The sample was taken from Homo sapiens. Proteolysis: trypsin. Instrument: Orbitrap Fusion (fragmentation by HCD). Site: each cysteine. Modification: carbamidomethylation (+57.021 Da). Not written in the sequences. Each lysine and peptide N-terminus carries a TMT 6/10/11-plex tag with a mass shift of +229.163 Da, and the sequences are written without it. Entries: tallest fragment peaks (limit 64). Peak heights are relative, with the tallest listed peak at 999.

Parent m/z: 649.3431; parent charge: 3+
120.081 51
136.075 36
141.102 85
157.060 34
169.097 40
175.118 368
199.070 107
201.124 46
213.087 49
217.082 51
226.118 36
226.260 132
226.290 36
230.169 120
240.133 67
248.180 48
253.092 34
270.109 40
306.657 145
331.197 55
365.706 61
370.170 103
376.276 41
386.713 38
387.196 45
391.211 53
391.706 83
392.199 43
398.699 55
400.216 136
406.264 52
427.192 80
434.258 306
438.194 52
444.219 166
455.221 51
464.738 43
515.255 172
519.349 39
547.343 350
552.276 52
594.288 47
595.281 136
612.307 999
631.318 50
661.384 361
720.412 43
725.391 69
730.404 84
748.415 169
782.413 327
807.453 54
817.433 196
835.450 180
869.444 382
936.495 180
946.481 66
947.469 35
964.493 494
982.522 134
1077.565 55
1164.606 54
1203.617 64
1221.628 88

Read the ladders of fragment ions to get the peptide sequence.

The precursor ion (m/z 649.3431, charge 3+) has a neutral mass of 1945.007 Da.

y series (read from the C-terminus; start 19.018, water plus a proton):
y1 175.118: +156.100 = R
y3 387.196: +212.078 = a mass that would fit D + P
y4 444.219: +57.023 = G
y5 515.255: +71.036 = A
y6 612.307: +97.052 = P
y7 725.391: +113.084 = L/I
y8 782.413: +57.022 = G
y9 869.444: +87.031 = S
y10 982.522: +113.078 = L/I
Step from the final y ion to the whole peptide (MH+): 963.49 = a gap, left open

Here is the b series, read from the N-terminus and starting from a proton (1.007):
b2 434.258: +433.251 = a mass that would fit F + G, after taking off the terminal +229.16
b3 547.343: +113.085 = L/I
b4 661.384: +114.041 = N
b5 748.415: +87.031 = S
b6 835.450: +87.035 = S
b7 964.493: +129.043 = E
b8 1077.565: +113.072 = L/I
b9 1164.606: +87.041 = S
b10 1221.628: +57.022 = G

What the steps support is <433.251>LNSSELSGLPAG<212.078>R; they leave the rest open. L = Leu or Ile.

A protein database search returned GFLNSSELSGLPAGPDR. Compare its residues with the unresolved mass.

433.251 Da is [TMT6plex]-GF, whose residues add up to 433.253.
212.078 Da is PD, whose residues add up to 212.080.
Its calculated mass is 1945.011 Da, and the precursor gives 1945.007.

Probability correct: 99%
Peak assignments: 612.307 [y6] | 964.493 [b7] | 869.444 [y9] | 175.118 [y1] | 661.384 [b4] | 547.343 [b3] | 782.413 [y8] | 434.258 [b2] | 817.433 [b6-H2O] | 835.450 [b6] | 936.495 [a7] | 515.255 [y5] | 748.415 [b5] | 444.219 [y4] | 306.657 [y6++] | 595.281 [y6-NH3] | 982.522 [y10] | 230.169 [tag ion] | 199.070 [internal SE-H2O] | 370.170 [y3-NH3] | 1221.628 [b10] | 141.102 [internal PA-CO] | 730.404 [b5-H2O] | 391.706 [y8++] | 427.192 [y4-NH3] | 725.391 [y7] | 946.481 [b7-H2O] | 1203.617 [b10-H2O] | 1077.565 [b8] | 807.453 [a6] | 1164.606 [b9] | 438.194 [internal PAGPD] | 406.264 [a2] | 217.082 [internal SE] | 120.081 [F immonium] | 213.087 [internal PD] | 201.124 [internal LS] | 387.196 [y3] | 169.097 [internal PA] | 270.109 [internal GPD] | 519.349 [a3] | 226.118 [internal PAG] | 947.469 [b7-NH3]